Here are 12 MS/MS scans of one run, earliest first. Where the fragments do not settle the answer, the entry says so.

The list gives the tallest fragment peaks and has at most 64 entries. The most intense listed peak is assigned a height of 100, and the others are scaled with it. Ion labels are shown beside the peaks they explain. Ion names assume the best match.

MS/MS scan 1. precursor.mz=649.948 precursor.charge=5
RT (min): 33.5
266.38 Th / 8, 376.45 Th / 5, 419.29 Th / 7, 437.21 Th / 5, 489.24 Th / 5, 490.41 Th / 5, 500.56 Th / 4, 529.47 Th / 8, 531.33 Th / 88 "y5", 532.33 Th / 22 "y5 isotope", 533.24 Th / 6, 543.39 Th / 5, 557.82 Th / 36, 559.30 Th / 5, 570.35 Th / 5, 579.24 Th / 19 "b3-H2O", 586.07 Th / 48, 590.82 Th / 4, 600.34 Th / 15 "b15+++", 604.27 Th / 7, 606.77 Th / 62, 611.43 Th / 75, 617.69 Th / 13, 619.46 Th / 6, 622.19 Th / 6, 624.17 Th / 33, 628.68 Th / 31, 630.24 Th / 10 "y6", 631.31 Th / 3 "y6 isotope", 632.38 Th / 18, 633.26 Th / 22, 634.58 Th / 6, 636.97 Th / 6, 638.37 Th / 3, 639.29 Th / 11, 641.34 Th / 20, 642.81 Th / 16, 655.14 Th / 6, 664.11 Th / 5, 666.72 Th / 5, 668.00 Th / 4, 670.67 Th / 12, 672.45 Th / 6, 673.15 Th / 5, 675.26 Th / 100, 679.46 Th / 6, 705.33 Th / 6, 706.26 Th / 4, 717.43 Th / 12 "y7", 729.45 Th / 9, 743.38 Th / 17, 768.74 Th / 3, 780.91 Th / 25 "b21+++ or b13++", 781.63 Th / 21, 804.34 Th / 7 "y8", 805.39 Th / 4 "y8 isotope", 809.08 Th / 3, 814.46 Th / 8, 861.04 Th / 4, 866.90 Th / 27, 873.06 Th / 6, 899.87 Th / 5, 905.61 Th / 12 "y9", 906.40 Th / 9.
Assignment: (tmt)-NRPSVPPPPHPPGTHTVDGGLTSSVPTASR picked at isotope +1 (prob. 0.98)
Molecular formula: C138[13C]4H227N42[15N]O44
Share of listed intensity explained: 22%

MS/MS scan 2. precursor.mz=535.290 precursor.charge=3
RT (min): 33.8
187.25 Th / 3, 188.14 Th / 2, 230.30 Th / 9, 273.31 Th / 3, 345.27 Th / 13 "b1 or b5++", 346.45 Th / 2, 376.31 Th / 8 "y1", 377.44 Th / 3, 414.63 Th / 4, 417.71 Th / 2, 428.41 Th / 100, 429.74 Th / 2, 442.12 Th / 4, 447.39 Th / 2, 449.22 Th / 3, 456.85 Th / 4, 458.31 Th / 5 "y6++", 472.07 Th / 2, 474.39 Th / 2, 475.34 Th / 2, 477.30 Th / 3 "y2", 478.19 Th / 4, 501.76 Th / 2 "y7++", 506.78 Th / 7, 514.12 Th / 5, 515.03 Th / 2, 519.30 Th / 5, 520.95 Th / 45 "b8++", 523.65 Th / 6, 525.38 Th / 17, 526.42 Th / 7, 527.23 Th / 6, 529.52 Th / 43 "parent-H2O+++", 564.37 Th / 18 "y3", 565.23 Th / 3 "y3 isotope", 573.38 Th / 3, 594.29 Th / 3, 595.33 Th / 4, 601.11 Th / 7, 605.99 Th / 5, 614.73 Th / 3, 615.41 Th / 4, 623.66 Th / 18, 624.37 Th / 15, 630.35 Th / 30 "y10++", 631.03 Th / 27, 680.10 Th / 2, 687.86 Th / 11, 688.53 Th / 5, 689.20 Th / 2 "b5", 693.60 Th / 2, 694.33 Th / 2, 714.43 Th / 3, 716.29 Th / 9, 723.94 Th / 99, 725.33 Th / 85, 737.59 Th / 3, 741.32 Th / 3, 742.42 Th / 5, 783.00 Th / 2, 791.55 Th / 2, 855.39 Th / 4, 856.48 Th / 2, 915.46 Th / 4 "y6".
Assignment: (tmt)-DSGLSSLESTK(tmt) and a sodium ion in place of a proton (+21.982 Da), position not fixed by the fragments (prob. 0.90)

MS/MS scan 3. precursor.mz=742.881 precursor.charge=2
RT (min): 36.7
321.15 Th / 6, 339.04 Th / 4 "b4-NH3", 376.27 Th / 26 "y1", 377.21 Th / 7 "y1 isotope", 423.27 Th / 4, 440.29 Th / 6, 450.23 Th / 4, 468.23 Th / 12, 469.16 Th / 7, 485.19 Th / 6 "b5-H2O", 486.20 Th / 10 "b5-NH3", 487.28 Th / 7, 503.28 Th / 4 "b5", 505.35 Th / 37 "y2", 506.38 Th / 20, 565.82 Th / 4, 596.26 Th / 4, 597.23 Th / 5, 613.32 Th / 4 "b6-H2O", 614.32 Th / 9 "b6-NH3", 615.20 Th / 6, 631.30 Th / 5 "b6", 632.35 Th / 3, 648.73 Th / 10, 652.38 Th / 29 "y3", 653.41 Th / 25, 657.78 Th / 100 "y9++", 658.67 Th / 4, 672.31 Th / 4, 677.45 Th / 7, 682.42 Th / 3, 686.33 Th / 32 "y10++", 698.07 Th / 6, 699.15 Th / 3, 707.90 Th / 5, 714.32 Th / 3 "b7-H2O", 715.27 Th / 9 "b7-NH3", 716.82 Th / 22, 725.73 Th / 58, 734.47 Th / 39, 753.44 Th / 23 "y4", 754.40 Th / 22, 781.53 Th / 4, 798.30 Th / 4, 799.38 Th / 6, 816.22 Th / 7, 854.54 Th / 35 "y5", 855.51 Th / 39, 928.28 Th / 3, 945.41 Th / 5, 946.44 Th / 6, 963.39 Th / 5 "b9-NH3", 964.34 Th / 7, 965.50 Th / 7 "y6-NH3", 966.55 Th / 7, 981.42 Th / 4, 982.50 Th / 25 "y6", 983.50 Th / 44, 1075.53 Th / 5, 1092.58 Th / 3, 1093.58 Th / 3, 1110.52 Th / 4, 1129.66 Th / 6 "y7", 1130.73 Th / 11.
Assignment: NGPSFQTTFEK(tmt) (prob. 0.99)
Molecular formula: C64[13C]4H102N15[15N]O21
Share of listed intensity explained: 46%

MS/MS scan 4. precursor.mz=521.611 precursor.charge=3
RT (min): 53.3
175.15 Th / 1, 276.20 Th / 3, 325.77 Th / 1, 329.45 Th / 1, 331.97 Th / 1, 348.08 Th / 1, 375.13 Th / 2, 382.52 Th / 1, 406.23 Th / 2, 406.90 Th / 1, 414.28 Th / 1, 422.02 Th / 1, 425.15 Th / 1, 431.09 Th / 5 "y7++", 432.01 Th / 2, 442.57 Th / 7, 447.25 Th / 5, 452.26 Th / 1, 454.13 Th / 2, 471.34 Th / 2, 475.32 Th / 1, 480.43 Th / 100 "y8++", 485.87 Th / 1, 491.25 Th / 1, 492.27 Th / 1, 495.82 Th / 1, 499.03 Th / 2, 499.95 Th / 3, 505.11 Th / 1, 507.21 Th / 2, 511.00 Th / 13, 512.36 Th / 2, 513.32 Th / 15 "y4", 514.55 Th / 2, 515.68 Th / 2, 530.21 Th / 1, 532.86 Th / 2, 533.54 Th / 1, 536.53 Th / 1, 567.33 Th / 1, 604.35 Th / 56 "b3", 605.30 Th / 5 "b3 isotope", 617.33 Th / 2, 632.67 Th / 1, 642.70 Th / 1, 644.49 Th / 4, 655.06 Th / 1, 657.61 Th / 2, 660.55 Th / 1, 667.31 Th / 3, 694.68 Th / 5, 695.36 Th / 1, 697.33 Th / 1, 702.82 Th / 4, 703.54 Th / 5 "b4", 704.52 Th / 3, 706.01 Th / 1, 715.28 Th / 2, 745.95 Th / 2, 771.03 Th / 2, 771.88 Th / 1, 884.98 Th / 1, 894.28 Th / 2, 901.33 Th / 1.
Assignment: (tmt)-VC(cam)DVPLDQLPR with a sodium ion in place of a proton (+21.982 Da) (unlocalised) (prob. 0.90)

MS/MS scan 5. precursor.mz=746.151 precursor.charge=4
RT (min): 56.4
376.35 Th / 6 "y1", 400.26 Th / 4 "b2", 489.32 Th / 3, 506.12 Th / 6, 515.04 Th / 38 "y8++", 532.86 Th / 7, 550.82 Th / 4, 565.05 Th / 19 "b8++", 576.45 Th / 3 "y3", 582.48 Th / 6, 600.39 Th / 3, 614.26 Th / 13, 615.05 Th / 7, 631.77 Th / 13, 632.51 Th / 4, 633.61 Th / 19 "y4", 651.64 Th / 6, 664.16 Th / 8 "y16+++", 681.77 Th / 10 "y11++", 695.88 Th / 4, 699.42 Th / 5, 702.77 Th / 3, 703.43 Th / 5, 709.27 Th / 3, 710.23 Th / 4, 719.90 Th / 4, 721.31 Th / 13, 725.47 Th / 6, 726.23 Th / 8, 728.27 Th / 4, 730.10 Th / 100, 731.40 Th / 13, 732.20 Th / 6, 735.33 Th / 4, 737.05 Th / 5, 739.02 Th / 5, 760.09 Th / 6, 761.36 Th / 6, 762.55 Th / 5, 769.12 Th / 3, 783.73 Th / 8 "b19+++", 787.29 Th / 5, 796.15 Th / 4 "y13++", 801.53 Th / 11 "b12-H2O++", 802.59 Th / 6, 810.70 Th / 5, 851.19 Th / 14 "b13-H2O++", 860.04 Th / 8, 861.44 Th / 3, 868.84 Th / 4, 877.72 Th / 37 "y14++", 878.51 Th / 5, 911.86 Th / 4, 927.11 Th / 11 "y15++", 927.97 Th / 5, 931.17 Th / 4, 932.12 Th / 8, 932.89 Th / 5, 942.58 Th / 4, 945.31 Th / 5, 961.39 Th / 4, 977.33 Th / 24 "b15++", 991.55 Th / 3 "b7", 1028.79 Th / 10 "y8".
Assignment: (tmt)-GIPMESM(ox)HVYQTVPHPGIQGSLK(tmt) picked at isotope +1 (prob. 0.65); (tmt)-GIPM(ox)ESMHVYQTVPHPGIQGSLK(tmt) picked at isotope +1 (prob. 0.30)

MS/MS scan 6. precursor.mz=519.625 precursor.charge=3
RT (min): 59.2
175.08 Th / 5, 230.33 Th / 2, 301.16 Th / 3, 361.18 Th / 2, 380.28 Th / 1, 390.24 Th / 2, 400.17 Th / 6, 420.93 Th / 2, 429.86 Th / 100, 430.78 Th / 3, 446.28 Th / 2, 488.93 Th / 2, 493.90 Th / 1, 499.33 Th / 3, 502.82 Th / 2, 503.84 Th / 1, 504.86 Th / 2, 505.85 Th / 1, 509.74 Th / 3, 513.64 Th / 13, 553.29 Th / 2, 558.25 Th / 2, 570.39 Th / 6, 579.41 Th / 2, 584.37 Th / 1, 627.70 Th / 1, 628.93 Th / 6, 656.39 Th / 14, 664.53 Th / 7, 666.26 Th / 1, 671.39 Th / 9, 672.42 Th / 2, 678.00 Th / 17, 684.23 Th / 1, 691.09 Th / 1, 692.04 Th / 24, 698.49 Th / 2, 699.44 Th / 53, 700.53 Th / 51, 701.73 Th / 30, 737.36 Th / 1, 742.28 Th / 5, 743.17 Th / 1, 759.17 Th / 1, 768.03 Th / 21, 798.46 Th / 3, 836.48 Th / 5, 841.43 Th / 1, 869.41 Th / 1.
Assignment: no reliable match

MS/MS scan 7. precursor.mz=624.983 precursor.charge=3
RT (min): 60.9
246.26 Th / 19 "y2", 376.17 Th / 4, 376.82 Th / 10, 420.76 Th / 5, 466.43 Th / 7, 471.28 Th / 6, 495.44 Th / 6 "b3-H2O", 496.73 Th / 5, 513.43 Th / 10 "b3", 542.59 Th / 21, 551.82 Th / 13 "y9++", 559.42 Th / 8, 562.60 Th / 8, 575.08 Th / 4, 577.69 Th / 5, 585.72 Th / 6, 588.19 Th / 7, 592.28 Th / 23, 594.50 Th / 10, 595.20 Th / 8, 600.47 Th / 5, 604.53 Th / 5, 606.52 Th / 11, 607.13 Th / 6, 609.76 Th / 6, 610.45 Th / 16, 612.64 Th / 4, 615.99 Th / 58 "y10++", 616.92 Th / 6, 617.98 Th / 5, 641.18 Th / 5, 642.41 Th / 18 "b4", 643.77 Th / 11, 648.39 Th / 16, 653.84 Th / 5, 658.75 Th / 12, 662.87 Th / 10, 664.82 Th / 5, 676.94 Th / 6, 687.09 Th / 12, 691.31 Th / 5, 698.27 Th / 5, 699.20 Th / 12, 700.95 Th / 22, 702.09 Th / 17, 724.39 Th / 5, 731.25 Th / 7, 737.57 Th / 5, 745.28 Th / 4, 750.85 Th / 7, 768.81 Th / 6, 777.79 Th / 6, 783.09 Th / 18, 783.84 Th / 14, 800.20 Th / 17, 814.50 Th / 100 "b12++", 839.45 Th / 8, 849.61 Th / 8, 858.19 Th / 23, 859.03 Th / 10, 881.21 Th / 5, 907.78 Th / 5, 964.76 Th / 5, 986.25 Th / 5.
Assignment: (tmt)-AVLEEC(cam)TSFIPEAR, carrying a sodium ion in place of a proton (+21.982 Da) at an undetermined site (prob. 0.90)

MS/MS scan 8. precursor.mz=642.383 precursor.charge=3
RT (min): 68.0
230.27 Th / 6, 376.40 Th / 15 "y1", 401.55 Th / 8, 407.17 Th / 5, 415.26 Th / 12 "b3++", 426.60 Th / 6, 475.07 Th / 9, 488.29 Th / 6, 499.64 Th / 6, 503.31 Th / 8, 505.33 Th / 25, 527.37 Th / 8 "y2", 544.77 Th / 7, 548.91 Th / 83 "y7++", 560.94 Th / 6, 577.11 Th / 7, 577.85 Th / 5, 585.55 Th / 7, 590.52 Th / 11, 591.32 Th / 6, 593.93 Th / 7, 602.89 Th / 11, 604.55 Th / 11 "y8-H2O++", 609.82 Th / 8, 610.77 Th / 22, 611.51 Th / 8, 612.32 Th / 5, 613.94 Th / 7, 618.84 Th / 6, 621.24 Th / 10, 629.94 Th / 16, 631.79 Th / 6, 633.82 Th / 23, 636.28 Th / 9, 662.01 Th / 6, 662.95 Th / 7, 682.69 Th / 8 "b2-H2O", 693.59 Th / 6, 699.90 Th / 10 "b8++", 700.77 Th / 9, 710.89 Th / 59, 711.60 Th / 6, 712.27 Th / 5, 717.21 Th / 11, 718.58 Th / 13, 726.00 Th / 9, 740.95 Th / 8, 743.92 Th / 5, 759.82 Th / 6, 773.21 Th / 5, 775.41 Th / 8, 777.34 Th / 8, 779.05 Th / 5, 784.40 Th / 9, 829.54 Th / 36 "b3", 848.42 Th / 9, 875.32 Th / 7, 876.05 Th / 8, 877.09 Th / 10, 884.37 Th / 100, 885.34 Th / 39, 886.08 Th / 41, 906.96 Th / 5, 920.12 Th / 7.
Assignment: (tmt)-K(tmt)IEFPLPDEK(tmt), carrying a sodium ion in place of a proton (+21.982 Da) at an undetermined site (prob. 0.60)

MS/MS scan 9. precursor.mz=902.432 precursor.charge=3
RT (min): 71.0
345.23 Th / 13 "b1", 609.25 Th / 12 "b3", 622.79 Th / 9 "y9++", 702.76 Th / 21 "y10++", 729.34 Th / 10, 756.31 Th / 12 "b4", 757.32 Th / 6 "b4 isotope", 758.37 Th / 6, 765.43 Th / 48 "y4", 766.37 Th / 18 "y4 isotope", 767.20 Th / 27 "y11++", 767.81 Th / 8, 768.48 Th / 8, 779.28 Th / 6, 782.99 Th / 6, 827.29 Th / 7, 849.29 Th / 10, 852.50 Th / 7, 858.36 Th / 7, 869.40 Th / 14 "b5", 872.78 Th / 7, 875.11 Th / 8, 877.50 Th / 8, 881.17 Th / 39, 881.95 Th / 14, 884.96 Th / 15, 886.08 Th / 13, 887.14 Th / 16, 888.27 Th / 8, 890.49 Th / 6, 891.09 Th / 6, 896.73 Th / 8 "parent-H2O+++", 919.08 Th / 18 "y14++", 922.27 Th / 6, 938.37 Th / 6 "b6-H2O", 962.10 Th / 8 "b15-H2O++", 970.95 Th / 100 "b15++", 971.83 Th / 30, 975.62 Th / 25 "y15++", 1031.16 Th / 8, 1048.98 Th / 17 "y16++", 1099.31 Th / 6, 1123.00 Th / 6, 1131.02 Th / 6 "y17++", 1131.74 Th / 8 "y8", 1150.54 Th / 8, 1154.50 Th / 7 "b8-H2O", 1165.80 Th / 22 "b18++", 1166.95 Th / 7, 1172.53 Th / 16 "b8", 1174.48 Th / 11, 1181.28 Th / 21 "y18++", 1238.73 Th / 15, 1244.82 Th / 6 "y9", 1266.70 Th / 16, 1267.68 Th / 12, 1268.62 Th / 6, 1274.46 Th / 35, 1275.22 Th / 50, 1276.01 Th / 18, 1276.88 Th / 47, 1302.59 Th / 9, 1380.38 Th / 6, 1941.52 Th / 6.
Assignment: (tmt)-DTYFLSSEEC(cam)ITAGDFQNK(tmt) with a sodium ion in place of a proton (+21.982 Da); the site is not settled (prob. 0.90)

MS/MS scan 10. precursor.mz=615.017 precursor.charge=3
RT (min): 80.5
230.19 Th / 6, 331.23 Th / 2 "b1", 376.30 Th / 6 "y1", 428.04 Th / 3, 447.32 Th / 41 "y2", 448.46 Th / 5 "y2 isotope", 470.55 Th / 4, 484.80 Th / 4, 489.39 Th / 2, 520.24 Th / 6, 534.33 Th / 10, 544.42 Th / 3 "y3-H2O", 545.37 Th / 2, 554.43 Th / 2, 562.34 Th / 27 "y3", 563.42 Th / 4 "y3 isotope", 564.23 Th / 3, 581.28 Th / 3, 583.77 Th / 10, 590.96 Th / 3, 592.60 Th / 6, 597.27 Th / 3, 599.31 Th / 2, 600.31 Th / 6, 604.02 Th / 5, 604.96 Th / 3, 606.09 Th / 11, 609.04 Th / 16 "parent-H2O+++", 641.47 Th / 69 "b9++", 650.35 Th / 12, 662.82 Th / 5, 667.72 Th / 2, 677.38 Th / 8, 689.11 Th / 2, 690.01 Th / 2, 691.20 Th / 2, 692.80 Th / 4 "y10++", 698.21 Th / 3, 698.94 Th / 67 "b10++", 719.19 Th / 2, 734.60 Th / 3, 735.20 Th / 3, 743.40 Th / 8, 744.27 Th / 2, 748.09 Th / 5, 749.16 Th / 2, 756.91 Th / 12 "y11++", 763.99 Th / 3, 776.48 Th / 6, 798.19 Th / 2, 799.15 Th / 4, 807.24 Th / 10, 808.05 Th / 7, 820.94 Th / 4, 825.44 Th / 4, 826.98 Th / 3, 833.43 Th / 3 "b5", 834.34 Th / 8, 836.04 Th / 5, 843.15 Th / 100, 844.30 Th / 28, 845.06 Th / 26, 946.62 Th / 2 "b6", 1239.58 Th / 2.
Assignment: (tmt)-TQFLNIVVDDAK(tmt) and a sodium ion in place of a proton (+21.982 Da), position not fixed by the fragments (prob. 0.90)

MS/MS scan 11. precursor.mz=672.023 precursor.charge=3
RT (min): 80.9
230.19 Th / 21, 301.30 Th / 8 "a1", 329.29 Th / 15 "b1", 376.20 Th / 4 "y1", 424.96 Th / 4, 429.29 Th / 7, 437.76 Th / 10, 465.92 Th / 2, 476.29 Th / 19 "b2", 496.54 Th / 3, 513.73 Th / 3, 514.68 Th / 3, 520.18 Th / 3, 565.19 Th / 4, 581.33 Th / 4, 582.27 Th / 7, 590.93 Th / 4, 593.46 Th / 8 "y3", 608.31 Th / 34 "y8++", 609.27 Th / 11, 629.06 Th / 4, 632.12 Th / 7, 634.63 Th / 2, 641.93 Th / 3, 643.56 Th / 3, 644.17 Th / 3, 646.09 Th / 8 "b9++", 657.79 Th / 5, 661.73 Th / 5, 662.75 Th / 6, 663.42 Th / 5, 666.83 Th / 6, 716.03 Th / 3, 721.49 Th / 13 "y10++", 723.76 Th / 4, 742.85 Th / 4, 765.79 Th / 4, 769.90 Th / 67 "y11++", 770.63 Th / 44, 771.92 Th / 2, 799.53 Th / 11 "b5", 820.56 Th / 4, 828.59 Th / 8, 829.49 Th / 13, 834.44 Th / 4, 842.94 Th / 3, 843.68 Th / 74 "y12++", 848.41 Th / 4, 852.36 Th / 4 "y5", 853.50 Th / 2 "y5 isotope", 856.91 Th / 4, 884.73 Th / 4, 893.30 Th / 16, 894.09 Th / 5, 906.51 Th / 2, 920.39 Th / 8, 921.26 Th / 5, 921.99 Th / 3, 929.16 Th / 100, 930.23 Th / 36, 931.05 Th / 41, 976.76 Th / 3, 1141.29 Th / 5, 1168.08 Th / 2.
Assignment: (tmt)-VFPPEIVEQMGC(cam)K(tmt) with a sodium ion in place of a proton (+21.982 Da); the site is not settled (prob. 0.90)

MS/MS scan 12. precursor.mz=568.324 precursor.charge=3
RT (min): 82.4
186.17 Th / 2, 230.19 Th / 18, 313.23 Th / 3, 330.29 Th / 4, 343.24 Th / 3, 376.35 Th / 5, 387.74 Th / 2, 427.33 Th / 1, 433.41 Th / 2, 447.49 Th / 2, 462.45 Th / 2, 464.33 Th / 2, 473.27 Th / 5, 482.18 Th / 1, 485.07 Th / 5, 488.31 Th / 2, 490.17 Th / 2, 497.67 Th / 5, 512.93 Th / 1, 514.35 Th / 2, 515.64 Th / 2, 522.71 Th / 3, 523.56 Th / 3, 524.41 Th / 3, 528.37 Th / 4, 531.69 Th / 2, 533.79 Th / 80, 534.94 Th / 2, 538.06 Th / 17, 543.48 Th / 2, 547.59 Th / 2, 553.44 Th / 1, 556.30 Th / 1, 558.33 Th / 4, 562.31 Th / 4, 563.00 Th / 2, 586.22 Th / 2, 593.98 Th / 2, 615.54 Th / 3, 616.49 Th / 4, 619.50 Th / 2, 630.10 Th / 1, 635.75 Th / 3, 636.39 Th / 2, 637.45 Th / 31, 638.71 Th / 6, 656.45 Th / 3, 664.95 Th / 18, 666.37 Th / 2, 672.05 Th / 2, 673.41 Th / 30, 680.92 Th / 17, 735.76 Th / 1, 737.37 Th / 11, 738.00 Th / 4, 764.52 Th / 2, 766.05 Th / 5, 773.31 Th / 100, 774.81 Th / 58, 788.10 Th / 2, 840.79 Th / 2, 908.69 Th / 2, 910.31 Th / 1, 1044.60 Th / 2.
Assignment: unknown

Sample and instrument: The study covers Homo sapiens and Mus musculus. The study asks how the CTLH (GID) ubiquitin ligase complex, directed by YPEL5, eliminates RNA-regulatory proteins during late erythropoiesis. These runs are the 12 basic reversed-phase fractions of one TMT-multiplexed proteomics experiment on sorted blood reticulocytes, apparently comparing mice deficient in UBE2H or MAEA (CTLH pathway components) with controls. Sample details: material: sorted blood reticulocytes; method: TMT multiplexed, SPS-MS3 with FAIMS; fraction: BPRP fraction 12. Cleaved with trypsin. Fragmentation mode: CID. Fragment tolerance: 0.5 m/z.